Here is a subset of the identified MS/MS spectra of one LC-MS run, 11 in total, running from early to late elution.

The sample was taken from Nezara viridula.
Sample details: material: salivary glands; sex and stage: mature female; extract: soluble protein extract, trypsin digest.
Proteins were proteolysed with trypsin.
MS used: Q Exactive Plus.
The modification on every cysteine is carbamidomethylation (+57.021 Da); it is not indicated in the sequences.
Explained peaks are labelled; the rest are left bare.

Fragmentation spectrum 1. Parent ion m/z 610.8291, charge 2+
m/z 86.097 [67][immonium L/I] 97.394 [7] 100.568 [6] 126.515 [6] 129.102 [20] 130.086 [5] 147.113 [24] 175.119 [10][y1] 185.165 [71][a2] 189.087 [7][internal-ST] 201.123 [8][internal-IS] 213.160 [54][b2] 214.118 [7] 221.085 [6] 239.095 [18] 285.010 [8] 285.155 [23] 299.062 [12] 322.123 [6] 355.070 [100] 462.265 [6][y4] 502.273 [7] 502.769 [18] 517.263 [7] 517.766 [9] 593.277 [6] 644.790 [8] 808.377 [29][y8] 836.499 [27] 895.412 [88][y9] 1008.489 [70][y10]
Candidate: VIISGSSDSTVR 0.90
Elemental formula: C50H89N15O20
Explained intensity: 55%
Protein match: F-box/WD repeat-containing protein 1A (NEZAVI_LOCUS9917, A0A9P0HEX3)
Order taken from the database: V1-I2, G5-D8, S9-V11

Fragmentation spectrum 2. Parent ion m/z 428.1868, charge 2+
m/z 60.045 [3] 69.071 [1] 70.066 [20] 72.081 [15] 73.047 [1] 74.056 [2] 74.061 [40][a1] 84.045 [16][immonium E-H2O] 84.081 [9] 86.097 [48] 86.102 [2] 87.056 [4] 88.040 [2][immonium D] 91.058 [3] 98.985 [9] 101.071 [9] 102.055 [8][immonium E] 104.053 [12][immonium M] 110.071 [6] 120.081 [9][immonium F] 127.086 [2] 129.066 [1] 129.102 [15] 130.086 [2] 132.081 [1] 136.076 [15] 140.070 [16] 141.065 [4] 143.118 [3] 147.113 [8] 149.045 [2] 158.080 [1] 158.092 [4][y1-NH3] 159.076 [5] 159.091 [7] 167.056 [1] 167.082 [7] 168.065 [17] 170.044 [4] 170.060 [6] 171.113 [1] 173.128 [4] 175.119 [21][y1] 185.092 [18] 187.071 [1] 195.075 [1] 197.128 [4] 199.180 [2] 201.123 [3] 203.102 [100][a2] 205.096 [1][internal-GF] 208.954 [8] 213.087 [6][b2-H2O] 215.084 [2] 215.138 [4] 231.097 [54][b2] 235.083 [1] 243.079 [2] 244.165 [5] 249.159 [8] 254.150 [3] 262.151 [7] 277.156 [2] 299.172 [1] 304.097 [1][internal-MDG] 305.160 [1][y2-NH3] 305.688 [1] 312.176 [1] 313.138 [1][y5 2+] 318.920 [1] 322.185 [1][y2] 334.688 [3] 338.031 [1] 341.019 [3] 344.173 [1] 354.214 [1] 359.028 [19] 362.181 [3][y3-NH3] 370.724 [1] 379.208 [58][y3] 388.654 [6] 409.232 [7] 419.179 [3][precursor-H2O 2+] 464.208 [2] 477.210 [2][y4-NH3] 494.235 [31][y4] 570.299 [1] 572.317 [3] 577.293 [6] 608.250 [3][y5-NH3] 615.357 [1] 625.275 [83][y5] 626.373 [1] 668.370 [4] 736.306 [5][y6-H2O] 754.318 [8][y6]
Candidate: TEMDGFR 0.99
Elemental formula: C35H54N10O13S
Explained intensity: 55%
Protein match: UDP-glucose:glycoprotein glucosyltransferase (NEZAVI_LOCUS8455, A0A9P0HBH6)
Order taken from the database: none

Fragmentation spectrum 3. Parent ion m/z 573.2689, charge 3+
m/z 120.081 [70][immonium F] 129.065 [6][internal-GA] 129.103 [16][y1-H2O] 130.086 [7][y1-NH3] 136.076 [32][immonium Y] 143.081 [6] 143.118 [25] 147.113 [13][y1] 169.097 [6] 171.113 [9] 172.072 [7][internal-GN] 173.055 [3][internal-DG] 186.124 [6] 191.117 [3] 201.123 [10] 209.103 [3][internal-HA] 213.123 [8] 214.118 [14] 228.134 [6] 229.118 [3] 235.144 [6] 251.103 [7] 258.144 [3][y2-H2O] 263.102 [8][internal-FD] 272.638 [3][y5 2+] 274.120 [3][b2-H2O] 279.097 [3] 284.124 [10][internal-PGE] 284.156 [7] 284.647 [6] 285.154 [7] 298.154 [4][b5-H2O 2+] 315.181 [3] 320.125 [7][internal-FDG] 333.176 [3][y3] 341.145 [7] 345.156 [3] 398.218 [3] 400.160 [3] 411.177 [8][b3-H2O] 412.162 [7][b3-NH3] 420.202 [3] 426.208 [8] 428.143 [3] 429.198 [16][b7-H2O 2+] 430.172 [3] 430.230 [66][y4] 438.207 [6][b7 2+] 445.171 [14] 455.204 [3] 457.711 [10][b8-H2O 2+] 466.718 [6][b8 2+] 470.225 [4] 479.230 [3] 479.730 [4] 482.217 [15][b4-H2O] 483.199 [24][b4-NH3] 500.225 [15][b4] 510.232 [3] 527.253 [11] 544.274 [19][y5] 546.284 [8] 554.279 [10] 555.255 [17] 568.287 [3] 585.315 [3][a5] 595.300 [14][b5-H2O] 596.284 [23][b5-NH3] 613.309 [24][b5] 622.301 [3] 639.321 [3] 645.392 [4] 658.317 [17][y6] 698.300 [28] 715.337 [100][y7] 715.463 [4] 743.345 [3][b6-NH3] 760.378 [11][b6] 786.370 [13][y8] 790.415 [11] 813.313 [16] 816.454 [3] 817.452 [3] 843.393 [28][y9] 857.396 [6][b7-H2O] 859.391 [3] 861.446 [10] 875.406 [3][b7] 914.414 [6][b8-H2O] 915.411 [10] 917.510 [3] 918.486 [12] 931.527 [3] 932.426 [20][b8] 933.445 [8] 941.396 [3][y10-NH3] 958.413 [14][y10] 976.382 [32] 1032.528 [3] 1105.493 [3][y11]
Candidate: QYHALFDGAGNNPGEK 0.99
Elemental formula: C75H108N22O25
Explained intensity: 63%
Protein match: V-type proton ATPase subunit (NEZAVI_LOCUS6693, A0A9P0MN21)
Order taken from the database: Q1-A4, G14-E15

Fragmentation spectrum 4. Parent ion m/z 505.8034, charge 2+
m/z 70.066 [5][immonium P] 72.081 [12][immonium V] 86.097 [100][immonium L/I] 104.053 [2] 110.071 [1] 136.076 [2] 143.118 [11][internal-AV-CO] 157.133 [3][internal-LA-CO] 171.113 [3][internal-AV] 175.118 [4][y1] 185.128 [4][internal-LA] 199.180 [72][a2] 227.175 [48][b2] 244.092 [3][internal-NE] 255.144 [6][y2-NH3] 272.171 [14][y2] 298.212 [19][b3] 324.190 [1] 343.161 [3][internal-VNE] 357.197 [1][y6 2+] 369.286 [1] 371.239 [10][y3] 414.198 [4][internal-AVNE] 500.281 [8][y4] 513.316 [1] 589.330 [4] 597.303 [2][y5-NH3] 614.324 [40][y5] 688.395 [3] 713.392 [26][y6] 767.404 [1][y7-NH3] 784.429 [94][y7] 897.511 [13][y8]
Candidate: ILAVNEVPR 0.99
Elemental formula: C45H79N13O13
Explained intensity: 97%
Protein match: transketolase (NEZAVI_LOCUS4462, A0A9P0EC84)
Order taken from the database: none

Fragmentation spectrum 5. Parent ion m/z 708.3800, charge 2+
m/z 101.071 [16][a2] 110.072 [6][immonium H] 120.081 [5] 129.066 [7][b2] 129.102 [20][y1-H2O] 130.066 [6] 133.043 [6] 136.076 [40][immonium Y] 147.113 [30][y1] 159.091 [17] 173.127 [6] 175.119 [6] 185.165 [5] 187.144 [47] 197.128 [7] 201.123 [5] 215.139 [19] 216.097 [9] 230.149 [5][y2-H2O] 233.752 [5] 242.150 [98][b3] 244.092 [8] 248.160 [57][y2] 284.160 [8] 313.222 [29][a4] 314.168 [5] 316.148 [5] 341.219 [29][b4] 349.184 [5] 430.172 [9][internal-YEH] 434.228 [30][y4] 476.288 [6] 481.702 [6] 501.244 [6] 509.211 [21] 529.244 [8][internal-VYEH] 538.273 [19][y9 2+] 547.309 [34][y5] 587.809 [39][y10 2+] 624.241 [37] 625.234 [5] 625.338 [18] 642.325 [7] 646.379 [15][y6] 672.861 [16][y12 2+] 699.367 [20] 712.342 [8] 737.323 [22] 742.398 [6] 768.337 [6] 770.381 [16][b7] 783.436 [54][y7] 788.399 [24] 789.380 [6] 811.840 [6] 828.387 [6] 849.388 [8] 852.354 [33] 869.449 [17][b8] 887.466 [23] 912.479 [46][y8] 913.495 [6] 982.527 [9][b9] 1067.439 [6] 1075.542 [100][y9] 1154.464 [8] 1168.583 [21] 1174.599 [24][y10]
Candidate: AGLVYEHVLGETK 0.99
Elemental formula: C64H102N16O20
Explained intensity: 61%
Protein match: T-complex protein 1 subunit zeta (NEZAVI_LOCUS1937, A0A9P0E316)
Order taken from the database: G10-E11

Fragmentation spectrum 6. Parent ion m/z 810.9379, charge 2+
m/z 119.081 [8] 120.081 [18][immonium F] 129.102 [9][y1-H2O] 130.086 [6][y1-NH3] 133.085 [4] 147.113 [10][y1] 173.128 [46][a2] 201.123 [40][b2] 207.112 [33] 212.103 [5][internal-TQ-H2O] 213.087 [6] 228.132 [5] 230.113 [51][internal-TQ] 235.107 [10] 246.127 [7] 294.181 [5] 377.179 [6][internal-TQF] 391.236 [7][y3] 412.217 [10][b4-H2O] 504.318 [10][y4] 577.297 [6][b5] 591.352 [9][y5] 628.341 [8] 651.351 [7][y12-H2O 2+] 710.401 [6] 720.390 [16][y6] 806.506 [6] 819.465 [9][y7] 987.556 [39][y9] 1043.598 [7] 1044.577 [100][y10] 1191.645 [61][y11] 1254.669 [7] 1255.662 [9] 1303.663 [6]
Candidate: SITQFGPAVESLLMK 0.99
Elemental formula: C73H121N17O22S
Explained intensity: 79%
Protein match: Very long-chain specific acyl-CoA dehydrogenase, mitochondrial (NEZAVI_LOCUS13486, A0A9P0HNC6)
Order taken from the database: S1-I2, T3-Q4, P7-A8, L13-M14

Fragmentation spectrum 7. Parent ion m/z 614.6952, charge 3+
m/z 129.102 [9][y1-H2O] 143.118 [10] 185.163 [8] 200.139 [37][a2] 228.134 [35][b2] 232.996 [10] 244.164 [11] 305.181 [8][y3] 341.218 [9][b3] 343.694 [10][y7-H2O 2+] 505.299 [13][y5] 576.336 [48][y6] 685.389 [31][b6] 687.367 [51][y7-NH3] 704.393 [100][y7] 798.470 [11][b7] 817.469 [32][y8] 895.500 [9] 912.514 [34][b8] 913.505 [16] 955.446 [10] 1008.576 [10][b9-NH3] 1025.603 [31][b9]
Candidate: NLIKESLNLIQATVGTK 0.99
Elemental formula: C81H144N22O26
Explained intensity: 87%
Protein match: Neuropeptide (NEZAVI_LOCUS15864, A0A9P0HV58)
Order taken from the database: N1-L2, K4-S6, T13-V14, G15-K17

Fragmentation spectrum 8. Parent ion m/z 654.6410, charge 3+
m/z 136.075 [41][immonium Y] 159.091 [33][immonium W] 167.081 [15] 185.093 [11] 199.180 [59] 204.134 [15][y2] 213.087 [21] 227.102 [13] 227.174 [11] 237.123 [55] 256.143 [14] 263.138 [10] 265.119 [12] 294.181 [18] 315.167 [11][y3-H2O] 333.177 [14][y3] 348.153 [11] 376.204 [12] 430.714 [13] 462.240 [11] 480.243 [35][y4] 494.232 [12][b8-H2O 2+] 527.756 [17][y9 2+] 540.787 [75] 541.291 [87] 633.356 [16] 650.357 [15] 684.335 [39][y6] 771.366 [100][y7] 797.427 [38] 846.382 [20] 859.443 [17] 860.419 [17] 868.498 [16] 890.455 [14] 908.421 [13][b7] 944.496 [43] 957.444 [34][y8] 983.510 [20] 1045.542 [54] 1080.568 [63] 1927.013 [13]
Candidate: YKDWLDSPWSGFFEGK 0.90
Elemental formula: C95H124N20O26
Explained intensity: 32%
Protein match: 2-oxoglutarate dehydrogenase complex component E1 (NEZAVI_LOCUS188, A0A9P0DYT7)
Order taken from the database: Y1-S7, G11-F12, G15-K16
Further peaks fit a co-eluting peptide: TYTFFSALGFR, charge 2, m/z 655.33; its peaks: b2 265.119, y6 650.357, y7 797.427, y8 944.496, y9 1045.542

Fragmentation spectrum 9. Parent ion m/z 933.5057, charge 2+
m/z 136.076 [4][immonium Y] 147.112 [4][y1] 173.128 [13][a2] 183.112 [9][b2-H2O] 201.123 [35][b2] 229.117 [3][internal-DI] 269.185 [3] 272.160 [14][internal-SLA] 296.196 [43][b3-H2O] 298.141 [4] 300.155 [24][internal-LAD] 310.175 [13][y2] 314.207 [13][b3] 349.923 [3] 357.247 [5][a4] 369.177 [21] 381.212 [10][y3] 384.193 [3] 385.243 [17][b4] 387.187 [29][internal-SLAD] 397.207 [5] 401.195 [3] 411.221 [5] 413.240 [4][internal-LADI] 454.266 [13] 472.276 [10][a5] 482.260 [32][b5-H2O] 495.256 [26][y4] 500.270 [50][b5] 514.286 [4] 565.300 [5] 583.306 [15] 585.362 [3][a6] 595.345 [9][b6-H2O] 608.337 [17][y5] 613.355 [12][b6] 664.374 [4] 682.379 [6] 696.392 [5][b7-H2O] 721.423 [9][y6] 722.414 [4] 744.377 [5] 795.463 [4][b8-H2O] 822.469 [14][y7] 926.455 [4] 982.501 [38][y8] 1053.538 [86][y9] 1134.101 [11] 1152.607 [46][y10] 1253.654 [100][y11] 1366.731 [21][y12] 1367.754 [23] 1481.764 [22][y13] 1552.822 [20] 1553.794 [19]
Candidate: ISLADITVACTLLNAYK 0.99
Elemental formula: C83H140N20O26S
Explained intensity: 81%
Protein match: Elongation factor 1-gamma (NEZAVI_LOCUS11495, A0A9P0MRW8)
Order taken from the database: I1-S2

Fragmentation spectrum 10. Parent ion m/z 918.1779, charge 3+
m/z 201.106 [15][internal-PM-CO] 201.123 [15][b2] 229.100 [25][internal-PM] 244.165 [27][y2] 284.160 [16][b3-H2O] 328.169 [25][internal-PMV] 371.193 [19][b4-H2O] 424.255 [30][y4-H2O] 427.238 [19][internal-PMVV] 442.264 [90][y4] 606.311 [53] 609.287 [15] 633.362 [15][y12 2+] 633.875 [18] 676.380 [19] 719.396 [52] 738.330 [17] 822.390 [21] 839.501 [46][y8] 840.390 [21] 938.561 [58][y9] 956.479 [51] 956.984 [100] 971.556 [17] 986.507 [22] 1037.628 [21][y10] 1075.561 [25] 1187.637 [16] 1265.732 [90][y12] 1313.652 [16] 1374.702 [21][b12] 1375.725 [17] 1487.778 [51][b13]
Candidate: LSTSLYFPHTLNIPMVVGNLIPTPK 0.90
Elemental formula: C129H206N30O34S
Explained intensity: 55%
Protein match: Uncharacterized protein (NEZAVI_LOCUS11039, A0A9P0MP64)
Order taken from the database: L1-S2, T3-N12, P14-M15, G18-I21, P22-T23, P24-K25

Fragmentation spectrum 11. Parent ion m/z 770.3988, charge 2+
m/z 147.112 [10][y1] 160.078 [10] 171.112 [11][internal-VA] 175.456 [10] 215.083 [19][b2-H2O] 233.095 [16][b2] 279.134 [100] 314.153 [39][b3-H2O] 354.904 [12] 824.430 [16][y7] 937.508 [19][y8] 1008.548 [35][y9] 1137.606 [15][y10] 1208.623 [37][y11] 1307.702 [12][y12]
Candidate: MTVAEALTNLMFAK 0.99
Elemental formula: C68H114N16O20S2
Explained intensity: 64%
Protein match: Phosphoribosylformylglycinamidine synthase (NEZAVI_LOCUS4577, A0A9P0E857)
Order taken from the database: M1-T2, T8-A13